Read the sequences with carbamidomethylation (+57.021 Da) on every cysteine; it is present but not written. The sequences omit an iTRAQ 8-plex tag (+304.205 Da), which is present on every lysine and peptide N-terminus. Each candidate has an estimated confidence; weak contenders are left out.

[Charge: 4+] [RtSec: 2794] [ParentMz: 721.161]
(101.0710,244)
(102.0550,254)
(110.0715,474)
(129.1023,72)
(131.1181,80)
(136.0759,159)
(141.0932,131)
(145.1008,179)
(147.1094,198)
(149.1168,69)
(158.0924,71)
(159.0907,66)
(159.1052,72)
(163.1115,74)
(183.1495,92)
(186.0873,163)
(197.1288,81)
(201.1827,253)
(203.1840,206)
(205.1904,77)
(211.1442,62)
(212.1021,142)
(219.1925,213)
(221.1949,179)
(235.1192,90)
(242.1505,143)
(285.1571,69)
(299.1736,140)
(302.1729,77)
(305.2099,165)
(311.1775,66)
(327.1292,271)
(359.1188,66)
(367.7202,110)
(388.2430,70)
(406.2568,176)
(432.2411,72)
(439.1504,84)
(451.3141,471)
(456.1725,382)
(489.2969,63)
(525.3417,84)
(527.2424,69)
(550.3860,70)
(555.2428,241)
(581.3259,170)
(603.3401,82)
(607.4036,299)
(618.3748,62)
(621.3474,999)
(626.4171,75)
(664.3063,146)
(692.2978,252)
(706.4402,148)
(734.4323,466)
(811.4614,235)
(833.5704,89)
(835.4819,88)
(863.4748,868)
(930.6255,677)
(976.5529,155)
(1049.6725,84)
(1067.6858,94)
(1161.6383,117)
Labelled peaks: 621.3474 (b3); 863.4748 (b5); 930.6255 (y6); 110.0715 (imm H); 451.3141 (y1); 734.4323 (b4); 456.1725 (int(PNDE)); 607.4036 (y3); 327.1292 (int(PND)); 102.0550 (imm E); 692.2978 (int(PNDEVH)); 101.0710 (imm Q); 555.2428 (int(PNDEV)); 811.4614 (y12++); 406.2568 (b1); 305.2099 (whole tag); 186.0873 (int(QG)); 976.5529 (b6); 706.4402 (a4); 242.1505 (int(LQ)); 212.1021 (int(PN)); 1161.6383 (b8); 1067.6858 (y7); 183.1495 (int(PL-CO)); 235.1192 (int(HP)); 833.5704 (y5); 835.4819 (a5); 603.3401 (b3-H2O); 197.1288 (int(VP)); 158.0924 (int(QG-CO)); 550.3860 (y2); 285.1571 (int(QGV)); 359.1188 (int(NDE)); 489.2969 (b2-H2O); 211.1442 (int(PL))
Rank 1: TTNIELQGVPNDEVHPLLGVK
Estimated confidence: 99%
Modifications: only the fixed ones
Chemical formula: C114[13C]14H213N33[15N]2O39
Calculated mass: 2880.6170 Da
Share of listed intensity explained: 71%
Bond coverage: 13 of 20
Measured neutral mass: 2880.615 Da
Stretches of unproven order: T2-N3, Q7-G8, P10-V14

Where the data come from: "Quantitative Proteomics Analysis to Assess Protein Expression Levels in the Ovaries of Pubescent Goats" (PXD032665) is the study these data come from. This one is from Capra hircus. Sample details: strain: Anhui white goat; material: ovary; itraq mix: prepubertal and pubertal ovaries. Protein digestion was performed with trypsin. Spectra were acquired on Q Exactive HF.